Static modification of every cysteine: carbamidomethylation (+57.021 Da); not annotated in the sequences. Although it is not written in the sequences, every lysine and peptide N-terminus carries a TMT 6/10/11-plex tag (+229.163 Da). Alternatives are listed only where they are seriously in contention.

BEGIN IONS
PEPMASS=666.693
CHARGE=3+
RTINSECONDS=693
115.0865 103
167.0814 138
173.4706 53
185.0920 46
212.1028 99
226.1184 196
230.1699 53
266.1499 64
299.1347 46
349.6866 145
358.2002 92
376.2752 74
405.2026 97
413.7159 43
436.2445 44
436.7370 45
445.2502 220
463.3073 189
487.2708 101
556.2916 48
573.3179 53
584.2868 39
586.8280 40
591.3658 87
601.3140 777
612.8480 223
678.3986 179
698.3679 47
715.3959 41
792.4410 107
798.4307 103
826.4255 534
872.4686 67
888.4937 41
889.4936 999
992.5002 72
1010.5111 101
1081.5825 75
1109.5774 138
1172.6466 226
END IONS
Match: AGENPQPSVPNSQSK - 0.99
Explained intensity: 84%
Bonds covered: 11 of 14
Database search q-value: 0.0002
Observed mass: 1997.057 Da
Stretches of unproven order: A1-E3, P7-S8
Ions assigned: [(889.4936, "y6"), (601.3140, "b4"), (826.4255, "b6"), (1172.6466, "y9"), (445.2502, "y6++"), (226.1184, "internal PQ"), (463.3073, "y2"), (678.3986, "y4"), (1109.5774, "b9"), (167.0814, "internal PS-H2O"), (792.4410, "y5"), (798.4307, "a6"), (1010.5111, "b8"), (487.2708, "b3"), (212.1028, "internal NP"), (591.3658, "y3"), (1081.5825, "a9"), (376.2752, "y1"), (992.5002, "b8-H2O"), (872.4686, "y6-NH3"), (230.1699, "whole tag"), (573.3179, "a4"), (698.3679, "b5"), (299.1347, "internal PNS"), (185.0920, "internal PS"), (436.7370, "y6-NH3++"), (436.2445, "y6-H2O++"), (586.8280, "y9++"), (584.2868, "b4-NH3")]

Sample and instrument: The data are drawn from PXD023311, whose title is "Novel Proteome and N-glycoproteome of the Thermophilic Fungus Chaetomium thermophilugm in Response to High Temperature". Sample source (organism): Thermochaetoides thermophila. The sample: strain: CGMCC 3.17990; material: mycelium; medium: CCM medium; time: 3 days growth; temperature: 30, 50 and 55 °C mixed in one TMT set; fraction: 15. Peptides were produced with trypsin as the protease. The spectra come from Q Exactive Plus, and fragmentation was by HCD.